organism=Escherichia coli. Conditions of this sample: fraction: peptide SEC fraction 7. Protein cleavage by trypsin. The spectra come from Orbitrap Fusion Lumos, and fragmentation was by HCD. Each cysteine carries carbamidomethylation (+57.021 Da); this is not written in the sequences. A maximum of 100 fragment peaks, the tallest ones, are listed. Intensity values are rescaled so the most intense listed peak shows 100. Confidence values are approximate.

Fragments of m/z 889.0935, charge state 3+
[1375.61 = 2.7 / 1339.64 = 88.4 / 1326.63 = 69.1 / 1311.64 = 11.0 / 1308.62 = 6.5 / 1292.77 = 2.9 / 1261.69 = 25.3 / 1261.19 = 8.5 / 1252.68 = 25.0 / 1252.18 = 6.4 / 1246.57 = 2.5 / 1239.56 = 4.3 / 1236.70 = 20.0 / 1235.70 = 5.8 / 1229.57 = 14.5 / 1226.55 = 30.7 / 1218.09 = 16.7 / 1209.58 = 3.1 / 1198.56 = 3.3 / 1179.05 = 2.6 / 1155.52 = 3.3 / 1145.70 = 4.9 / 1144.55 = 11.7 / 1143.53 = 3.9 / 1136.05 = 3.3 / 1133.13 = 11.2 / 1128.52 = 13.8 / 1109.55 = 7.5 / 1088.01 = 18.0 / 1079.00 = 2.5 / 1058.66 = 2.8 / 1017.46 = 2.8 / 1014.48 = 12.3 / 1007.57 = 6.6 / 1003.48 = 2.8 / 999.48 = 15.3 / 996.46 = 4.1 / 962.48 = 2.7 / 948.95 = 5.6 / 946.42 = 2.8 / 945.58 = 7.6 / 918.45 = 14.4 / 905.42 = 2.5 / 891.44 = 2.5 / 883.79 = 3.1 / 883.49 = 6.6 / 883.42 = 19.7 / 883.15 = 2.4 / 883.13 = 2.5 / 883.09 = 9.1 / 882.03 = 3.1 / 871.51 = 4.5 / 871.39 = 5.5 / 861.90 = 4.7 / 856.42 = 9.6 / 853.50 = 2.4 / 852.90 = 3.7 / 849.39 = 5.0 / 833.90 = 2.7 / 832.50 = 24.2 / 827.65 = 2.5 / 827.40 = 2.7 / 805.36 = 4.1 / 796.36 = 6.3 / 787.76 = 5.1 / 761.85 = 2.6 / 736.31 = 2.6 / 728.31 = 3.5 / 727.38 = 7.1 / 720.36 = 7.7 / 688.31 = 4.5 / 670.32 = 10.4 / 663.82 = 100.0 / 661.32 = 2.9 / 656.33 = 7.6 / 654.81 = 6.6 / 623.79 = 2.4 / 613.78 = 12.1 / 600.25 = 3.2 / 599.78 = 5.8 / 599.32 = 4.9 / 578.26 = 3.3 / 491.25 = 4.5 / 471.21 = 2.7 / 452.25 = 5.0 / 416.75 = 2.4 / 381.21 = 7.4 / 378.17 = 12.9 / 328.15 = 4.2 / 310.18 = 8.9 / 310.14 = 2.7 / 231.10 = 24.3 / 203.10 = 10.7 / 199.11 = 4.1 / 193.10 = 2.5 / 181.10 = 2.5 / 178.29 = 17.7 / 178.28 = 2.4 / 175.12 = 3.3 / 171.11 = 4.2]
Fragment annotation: y_2 +YK (310.18), y_3 +A (381.21), y_4 +A (452.25), y_5 +F (599.32), y_6 +Q (727.38), y_7 +E (856.42), y_8 +E(+14.02) (999.48), y_9 +E (1128.52), y_10 +T (1229.57), y_11 +P (1326.63), y_11++ (663.82), y_12++ +L (720.36), y_15++ +RDA (891.44), y_16++ +D (948.95), y_17++ +M (1014.48), y_18++ +F (1088.01), y_19++ +L (1144.55), y_20++ +F (1218.09), b_2 +TE (231.10), b_3 +F (378.17), b_4 +L (491.25), b_9 (1155.52), b_9++ (578.26), b_10 +A (1226.55), b_10++ (613.78), b_11 +L (1339.64), b_11++ (670.32), b_14++ +PTE (833.90), b_15++ +E(+14.02) (905.42), y_11-H2O (1308.62), y_11-H2O++ (654.81), y_18-H2O++ (1079.00), y_19-NH3++ (1136.05), y_20-NH3++ (1209.58), b_11-H2O++ (661.32), a_2 (203.10), a_10 (1198.56), a_11 (1311.64), prec-H2O+++ (883.09), prec-NH3+++ (883.42), internal PT-CO (171.11), internal PT-H2O (181.10), internal PT (199.11), internal PTE-H2O (310.14), internal PTE (328.15), internal PTEE(+14.02) (471.21), internal PTEE(+14.02)E (600.25), internal PTEE(+14.02)EQ (728.31)
Interpretation: TEFLFMDRDALPTEE(+14.02)EQFAAYK (prob. 90%)
PTMs: methylation on E15; Molecular formula: C121H177N27O39S; Share of listed intensity explained: 66%; Source protein: Phosphoenolpyruvate-protein phosphotransferase (ptsI, P08839); Residues: 297-318